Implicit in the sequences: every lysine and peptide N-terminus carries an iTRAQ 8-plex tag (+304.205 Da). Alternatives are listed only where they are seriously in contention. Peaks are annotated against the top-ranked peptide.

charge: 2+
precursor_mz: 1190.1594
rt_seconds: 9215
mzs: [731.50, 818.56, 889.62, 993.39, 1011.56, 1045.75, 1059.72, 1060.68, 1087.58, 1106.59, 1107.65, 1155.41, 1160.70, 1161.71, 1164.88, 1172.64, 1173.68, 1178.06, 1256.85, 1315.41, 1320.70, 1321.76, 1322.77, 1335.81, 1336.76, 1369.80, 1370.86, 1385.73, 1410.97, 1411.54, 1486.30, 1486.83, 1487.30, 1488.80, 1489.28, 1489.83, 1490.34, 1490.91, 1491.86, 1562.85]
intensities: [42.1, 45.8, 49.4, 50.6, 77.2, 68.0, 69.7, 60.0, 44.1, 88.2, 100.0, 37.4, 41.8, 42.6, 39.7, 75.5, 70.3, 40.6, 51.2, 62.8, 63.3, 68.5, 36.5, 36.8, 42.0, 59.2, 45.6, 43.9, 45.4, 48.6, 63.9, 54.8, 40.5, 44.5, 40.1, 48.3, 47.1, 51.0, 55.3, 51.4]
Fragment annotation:
731.50: y6
1106.59: y9
1320.70: y11
1490.91: y13
818.56: b5
889.62: b6
1059.72: b8
1160.70: b9
1491.86: y13 13C
Shortlist:
- ALSEIAGITLPYDTLDQVR [90%]
Chemical formula: C99[13C]7H175N26[15N]O34
Error: +1.8 ppm
Intensity explained: 24%
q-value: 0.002
From protein: NADH-ubiquinone oxidoreductase 75 kDa subunit, mitochondrial (Ndufs1, Q66HF1)
Residues: 625-643
Taxon: Rattus norvegicus

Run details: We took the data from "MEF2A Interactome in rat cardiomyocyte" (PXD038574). organism=Rattus norvegicus. Experimental condition: strain: Sprague Dawley; material: primary neonatal cardiomyocytes; treatment: anti-Flag immunoprecipitation; medium: DMEM/F12 with 10% fetal bovine serum; mixed conditions: 3 Flag-MEF2A transfected and 3 non-transfected control IPs. Proteins were digested with trypsin. Instrument used: Orbitrap Fusion. Fragmentation used: CID. The fragment scans are low resolution (about ±0.5 m/z).